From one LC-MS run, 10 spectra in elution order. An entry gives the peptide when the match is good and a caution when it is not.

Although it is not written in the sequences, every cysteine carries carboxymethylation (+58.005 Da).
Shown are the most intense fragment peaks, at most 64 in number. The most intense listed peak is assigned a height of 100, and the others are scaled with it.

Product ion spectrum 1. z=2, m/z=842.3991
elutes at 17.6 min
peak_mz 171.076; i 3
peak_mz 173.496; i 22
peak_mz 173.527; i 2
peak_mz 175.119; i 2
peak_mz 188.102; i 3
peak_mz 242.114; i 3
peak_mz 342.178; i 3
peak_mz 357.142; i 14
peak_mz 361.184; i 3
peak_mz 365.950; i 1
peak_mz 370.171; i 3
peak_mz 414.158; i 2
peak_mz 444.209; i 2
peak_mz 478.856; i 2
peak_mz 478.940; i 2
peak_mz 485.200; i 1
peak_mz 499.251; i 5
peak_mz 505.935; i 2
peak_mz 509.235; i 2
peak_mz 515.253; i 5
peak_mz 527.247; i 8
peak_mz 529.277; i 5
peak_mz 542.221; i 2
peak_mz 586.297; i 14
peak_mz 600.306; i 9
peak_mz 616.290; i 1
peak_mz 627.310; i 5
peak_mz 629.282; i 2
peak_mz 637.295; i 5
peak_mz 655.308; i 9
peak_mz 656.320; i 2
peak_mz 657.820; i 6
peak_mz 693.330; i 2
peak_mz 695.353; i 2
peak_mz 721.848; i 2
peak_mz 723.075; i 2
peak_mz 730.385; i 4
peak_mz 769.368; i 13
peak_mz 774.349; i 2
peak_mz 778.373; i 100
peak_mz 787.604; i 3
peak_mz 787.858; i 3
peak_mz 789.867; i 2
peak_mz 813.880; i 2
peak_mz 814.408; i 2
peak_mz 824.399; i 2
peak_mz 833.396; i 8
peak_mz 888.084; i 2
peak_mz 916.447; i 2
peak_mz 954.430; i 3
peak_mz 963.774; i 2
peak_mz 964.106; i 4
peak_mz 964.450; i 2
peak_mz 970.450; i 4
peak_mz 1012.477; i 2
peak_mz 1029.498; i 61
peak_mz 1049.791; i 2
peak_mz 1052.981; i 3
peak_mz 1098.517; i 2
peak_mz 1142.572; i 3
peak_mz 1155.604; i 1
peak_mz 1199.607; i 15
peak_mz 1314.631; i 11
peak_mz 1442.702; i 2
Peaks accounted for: no ion series assigned
Interpretation: unidentified
Measured neutral mass: 1682.784 Da

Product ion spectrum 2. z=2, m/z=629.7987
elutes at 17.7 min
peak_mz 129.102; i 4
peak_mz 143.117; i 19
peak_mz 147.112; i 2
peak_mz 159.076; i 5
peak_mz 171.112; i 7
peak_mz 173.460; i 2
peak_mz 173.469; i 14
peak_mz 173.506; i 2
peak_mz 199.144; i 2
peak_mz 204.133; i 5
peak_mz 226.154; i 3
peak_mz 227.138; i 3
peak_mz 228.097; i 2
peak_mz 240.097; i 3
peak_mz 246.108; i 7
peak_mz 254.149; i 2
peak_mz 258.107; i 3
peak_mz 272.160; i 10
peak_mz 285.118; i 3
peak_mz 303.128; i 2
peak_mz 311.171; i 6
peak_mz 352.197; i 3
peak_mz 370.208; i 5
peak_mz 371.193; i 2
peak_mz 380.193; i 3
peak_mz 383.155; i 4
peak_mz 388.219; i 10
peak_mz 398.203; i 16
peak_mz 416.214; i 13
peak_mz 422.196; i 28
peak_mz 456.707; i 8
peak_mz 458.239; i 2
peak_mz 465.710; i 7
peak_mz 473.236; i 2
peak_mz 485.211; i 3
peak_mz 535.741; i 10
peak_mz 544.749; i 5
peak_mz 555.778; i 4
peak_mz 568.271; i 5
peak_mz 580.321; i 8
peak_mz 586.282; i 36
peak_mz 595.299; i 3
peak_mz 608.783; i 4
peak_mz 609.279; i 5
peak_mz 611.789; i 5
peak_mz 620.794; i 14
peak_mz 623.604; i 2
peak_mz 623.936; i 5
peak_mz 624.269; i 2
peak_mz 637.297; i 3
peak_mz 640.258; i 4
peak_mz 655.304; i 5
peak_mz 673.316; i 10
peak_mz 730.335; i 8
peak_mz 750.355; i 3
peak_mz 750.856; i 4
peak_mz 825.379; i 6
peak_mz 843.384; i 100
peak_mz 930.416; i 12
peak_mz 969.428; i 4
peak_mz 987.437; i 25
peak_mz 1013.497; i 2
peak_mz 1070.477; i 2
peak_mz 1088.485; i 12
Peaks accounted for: no ion series assigned
Interpretation: unassigned
Measured neutral mass: 1257.583 Da

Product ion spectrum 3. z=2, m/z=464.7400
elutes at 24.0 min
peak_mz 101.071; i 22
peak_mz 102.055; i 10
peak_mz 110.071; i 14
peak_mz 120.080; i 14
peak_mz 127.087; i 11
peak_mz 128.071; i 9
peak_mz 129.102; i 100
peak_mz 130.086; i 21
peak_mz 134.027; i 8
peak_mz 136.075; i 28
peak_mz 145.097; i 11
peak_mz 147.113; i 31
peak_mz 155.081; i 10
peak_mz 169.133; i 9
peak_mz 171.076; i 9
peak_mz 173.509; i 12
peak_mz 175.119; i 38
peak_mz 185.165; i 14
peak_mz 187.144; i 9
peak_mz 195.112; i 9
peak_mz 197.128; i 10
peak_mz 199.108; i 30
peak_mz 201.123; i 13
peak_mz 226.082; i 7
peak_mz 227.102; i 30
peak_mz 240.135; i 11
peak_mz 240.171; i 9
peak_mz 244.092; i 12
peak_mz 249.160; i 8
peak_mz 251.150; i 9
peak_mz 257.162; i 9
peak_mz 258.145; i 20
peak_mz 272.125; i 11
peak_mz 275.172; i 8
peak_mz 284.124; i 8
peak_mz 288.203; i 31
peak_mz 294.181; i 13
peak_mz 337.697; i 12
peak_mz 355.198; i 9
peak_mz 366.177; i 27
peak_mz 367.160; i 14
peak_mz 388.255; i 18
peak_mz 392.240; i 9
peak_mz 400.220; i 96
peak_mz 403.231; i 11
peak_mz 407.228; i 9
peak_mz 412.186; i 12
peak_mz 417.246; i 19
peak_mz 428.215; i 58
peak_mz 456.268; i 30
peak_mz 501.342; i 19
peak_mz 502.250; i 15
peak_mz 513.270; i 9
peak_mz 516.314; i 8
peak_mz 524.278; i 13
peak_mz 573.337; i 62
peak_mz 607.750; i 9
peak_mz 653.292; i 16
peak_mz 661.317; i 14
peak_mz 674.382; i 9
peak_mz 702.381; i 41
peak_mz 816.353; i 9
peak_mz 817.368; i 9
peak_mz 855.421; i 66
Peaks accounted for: no ion series assigned
Interpretation: unknown
Measured neutral mass: 927.465 Da

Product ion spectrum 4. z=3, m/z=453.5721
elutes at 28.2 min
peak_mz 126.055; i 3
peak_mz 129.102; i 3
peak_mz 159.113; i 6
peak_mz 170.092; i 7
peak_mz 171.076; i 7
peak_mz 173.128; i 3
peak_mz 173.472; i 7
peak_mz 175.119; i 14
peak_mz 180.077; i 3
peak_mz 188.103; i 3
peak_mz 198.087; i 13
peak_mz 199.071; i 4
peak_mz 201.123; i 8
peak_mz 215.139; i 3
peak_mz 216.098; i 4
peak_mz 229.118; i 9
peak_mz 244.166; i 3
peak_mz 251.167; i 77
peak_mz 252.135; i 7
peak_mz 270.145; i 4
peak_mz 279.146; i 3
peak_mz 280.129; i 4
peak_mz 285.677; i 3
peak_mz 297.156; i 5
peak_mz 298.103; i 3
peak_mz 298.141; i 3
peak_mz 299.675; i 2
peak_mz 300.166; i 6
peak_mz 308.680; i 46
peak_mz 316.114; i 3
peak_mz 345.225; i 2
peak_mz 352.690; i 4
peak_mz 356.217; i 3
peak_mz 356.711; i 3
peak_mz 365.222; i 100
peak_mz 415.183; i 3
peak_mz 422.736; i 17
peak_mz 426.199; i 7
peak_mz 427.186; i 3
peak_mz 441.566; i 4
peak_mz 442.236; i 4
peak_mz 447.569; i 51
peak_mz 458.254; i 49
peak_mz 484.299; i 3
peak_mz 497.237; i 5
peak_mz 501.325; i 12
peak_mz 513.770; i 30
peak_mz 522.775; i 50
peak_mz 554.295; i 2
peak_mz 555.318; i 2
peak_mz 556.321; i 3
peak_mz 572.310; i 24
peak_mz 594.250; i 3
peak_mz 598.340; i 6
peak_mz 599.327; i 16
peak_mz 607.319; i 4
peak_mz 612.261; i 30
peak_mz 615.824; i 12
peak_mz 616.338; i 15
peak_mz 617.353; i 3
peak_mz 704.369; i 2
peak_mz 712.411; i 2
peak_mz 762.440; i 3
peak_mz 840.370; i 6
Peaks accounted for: no ion series assigned
Interpretation: none found
Measured neutral mass: 1357.694 Da

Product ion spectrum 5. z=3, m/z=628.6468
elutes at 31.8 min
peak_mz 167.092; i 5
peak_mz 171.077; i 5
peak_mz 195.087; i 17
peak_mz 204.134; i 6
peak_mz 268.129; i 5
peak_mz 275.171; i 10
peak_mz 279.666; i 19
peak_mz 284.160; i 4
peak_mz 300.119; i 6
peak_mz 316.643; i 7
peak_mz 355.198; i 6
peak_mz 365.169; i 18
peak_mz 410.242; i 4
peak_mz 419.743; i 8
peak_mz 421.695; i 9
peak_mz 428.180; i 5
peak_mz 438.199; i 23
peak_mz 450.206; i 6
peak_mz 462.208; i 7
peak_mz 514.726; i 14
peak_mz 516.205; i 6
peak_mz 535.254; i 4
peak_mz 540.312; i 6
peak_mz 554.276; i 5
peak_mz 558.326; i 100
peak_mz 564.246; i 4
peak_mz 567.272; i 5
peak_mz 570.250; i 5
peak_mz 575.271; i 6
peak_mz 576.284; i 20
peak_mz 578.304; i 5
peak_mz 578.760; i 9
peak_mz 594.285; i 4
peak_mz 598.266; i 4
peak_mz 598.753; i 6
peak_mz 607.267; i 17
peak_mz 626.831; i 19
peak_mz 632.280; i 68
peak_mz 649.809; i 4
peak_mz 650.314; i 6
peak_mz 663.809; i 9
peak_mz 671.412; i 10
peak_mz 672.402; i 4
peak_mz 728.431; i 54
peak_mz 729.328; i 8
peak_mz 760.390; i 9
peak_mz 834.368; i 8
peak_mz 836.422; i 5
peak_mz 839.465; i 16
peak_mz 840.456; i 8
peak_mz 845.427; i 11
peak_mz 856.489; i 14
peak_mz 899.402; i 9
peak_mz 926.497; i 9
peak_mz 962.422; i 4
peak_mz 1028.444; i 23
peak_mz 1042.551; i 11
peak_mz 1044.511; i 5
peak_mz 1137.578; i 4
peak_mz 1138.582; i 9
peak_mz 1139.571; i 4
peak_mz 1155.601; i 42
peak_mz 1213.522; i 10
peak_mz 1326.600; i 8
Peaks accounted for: no ion series assigned
Interpretation: no reliable match
Measured neutral mass: 1882.919 Da

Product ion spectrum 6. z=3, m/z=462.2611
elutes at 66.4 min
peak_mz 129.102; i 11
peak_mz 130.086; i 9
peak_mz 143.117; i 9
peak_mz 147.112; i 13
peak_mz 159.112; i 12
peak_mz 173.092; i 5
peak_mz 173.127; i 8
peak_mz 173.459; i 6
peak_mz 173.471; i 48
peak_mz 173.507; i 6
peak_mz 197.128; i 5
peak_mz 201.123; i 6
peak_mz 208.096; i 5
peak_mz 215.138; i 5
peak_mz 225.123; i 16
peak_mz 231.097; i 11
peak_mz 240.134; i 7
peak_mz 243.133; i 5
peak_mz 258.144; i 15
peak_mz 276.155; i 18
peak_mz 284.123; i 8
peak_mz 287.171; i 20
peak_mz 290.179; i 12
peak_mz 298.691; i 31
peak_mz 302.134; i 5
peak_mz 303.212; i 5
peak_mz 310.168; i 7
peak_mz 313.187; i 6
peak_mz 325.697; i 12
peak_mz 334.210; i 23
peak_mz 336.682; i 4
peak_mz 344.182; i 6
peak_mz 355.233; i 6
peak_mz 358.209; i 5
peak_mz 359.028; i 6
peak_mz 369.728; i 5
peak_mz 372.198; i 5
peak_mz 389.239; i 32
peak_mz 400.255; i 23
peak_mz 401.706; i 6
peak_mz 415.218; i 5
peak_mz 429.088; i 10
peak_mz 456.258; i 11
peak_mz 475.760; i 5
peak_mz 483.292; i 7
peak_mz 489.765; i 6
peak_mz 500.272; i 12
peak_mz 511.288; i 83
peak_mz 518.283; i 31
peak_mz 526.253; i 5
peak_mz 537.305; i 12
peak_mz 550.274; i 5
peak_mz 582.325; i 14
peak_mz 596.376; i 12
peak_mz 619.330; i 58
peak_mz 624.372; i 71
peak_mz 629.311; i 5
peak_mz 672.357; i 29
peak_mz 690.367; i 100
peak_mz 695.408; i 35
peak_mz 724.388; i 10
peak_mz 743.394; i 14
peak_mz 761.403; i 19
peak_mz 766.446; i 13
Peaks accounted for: no ion series assigned
Interpretation: no confident match
Measured neutral mass: 1383.761 Da

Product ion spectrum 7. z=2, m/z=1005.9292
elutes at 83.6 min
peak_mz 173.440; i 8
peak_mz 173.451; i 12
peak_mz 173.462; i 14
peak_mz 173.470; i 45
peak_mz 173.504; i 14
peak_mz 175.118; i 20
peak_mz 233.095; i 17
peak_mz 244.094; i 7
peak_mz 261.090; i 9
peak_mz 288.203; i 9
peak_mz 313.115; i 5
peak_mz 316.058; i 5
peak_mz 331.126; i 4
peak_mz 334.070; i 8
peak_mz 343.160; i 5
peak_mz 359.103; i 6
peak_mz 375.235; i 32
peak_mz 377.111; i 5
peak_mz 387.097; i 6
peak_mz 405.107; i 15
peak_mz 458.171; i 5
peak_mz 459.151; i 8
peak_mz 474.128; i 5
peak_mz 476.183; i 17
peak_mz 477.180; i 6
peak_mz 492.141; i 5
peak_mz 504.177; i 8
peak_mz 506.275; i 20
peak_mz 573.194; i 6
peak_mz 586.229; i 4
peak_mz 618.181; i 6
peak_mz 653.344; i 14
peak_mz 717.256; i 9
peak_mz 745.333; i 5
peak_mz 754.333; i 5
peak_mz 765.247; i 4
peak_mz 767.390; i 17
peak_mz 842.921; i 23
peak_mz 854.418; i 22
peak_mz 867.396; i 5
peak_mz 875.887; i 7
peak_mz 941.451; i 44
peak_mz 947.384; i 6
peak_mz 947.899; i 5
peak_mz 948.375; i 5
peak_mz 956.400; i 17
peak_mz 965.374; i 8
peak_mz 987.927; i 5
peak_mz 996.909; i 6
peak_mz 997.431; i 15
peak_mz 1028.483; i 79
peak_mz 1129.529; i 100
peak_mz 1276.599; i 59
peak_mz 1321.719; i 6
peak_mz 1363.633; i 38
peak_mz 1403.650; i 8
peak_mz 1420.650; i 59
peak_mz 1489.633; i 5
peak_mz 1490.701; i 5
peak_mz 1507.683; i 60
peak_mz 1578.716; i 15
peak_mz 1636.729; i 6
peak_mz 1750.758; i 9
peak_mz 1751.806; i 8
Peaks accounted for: no ion series assigned
Interpretation: no confident match
Measured neutral mass: 2009.844 Da

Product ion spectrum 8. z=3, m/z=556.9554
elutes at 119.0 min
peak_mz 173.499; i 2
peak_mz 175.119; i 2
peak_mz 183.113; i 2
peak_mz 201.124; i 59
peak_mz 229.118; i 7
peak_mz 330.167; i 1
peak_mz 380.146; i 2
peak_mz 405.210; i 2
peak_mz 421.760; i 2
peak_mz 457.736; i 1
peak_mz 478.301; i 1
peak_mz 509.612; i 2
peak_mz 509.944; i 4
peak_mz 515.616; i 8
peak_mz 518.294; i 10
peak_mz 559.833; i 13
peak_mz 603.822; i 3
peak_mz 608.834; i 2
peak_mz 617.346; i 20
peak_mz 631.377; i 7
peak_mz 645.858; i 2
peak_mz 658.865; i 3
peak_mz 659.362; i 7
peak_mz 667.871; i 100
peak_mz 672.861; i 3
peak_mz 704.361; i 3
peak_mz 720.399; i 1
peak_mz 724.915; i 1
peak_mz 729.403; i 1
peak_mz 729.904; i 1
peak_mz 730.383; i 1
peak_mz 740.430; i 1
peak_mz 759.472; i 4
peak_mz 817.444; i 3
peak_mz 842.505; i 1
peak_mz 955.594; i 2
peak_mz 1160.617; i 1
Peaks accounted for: no ion series assigned
Interpretation: not identified
Measured neutral mass: 1667.844 Da

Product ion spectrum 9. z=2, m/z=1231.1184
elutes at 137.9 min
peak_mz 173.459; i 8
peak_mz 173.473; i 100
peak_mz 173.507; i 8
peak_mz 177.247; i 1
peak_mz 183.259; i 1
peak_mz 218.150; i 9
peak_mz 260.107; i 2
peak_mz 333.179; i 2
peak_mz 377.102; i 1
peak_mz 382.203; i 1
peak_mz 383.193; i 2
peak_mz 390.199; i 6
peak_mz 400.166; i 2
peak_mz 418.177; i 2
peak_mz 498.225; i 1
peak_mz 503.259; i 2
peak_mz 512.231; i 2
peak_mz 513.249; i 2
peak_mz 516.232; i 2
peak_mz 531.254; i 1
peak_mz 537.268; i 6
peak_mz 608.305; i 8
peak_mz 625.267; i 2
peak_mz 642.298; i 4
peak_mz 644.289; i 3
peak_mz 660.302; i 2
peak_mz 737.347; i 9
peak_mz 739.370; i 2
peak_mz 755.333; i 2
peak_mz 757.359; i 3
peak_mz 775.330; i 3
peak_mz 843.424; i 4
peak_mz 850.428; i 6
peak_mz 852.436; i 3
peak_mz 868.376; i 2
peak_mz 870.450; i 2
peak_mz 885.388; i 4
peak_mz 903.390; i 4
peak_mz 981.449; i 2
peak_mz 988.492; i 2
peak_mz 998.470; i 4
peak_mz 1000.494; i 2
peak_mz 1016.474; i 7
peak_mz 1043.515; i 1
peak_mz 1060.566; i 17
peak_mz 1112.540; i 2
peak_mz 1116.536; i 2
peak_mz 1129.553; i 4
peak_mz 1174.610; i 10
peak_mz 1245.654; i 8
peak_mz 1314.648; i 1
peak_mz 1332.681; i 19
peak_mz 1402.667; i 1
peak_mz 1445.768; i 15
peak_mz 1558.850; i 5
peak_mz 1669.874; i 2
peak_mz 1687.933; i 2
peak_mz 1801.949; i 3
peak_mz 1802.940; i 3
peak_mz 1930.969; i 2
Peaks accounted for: y2 = 218.150, y12 = 1445.768, y13 = 1558.850, b8 = 903.390, b9 = 1016.474, b8-H2O = 885.388, b9-H2O = 998.470, a9 = 988.492
Interpretation: IFSHSIGCLFVLLNGFLCYAK - uncertain, 40%
Measured neutral mass: 2460.222 Da

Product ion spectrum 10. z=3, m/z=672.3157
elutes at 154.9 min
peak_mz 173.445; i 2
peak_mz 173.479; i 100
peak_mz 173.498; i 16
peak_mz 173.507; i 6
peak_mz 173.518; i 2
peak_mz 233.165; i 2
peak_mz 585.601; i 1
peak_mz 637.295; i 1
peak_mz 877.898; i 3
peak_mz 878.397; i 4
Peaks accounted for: no ion series assigned
Interpretation: no peptide assigned
Measured neutral mass: 2013.925 Da

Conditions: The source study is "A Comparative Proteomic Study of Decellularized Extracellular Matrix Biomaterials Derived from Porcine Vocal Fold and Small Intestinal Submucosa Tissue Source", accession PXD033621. The specimen is from Sus scrofa. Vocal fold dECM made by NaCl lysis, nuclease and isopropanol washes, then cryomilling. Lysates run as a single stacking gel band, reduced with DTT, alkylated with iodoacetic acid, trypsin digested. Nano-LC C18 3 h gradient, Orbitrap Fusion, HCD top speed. Conditions of this sample: material: vocal fold; treatment: native (not decellularized). Proteins were cut into peptides with trypsin. These spectra were measured on Orbitrap Fusion.